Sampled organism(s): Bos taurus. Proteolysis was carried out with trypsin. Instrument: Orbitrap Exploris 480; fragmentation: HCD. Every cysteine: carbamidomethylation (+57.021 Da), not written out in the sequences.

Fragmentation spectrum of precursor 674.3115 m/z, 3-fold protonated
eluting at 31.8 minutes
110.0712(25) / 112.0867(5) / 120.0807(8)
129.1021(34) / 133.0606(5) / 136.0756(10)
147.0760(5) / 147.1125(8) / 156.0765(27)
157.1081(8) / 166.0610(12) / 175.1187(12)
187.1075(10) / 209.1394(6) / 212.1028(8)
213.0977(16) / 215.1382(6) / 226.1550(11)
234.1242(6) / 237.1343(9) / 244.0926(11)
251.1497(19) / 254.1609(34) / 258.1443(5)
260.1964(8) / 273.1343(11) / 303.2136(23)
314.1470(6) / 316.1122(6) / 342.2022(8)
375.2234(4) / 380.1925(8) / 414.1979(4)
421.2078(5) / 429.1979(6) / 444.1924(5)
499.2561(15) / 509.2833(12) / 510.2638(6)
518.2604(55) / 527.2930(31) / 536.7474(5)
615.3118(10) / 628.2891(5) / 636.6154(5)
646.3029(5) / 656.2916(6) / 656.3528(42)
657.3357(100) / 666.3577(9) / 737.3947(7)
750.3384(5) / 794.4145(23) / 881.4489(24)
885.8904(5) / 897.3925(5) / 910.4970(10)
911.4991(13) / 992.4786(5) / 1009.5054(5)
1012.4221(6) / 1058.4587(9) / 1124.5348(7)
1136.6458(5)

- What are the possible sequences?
    IHEADTTEDQSGATFDKR (almost certain, 99%)

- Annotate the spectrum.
  y1 175.1187, y2 303.2136, y5 666.3577, y6 737.3947, y7 794.4145, y8 881.4489, y9 1009.5054, y10 1124.5348, y16 2+ 885.8904, y17 3+ 636.6154, b2 251.1497, b3 380.1925, b8 897.3925, b9 1012.4221, y1-H2O 157.1081, y9-NH3 992.4786, b7-H2O 750.3384, internal EAD 316.1122, immonium H 110.0712, immonium R-NH3 112.0867, immonium F 120.0807